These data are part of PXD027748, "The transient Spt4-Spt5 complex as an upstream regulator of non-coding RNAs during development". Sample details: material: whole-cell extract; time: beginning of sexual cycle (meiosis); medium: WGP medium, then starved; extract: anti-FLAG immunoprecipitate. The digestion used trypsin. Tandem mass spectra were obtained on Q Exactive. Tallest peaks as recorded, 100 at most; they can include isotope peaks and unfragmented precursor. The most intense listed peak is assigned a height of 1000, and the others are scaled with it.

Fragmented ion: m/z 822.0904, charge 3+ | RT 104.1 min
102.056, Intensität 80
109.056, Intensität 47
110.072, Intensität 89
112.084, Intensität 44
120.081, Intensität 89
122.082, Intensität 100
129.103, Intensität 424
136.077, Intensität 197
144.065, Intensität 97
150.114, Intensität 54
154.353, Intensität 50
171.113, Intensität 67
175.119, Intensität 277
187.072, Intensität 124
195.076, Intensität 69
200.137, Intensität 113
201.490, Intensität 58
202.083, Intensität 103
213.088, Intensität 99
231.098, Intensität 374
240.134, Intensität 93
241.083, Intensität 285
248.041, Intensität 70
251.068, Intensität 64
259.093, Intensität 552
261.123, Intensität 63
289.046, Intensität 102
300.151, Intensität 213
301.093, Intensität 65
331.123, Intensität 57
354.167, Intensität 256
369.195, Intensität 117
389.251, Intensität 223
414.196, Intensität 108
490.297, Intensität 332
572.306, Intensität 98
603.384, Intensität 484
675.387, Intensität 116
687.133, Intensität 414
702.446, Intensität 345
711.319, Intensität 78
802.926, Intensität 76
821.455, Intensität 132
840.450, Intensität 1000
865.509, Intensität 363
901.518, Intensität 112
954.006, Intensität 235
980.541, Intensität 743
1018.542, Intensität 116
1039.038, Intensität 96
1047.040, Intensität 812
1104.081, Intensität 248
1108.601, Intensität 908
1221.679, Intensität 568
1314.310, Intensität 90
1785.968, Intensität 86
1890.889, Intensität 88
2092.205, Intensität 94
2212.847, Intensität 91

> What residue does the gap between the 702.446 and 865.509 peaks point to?
gap=163.063; residue=tyrosine (Y); residue mass=163.063

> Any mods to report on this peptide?
No, none.

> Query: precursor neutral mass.
2463.249 Da, the result of (m/z minus 1.00728) times 3.

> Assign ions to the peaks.
102.056 -> a1; 136.077 -> immonium Y; 171.113 -> int. LG; 175.119 -> y1; 187.072 -> int. GE; 202.083 -> int. SN; 231.098 -> a2; 241.083 -> b2-H2O; 259.093 -> b2; 331.123 -> int. SNE; 354.167 -> b3-H2O; 389.251 -> y3; 414.196 -> int. LGEN; 490.297 -> y4; 603.384 -> y5; 675.387 -> y11 2+; 702.446 -> y6; 840.450 -> y14 2+; 865.509 -> y7; 954.006 -> y16 2+; 980.541 -> y8; 1018.542 -> y17 2+; 1047.040 -> y18 2+; 1108.601 -> y9; 1221.679 -> y10

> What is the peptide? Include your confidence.
1. EELGENISNEKIQDYVLTTIR 99%

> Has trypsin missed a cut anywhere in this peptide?
The count is 1, after K11.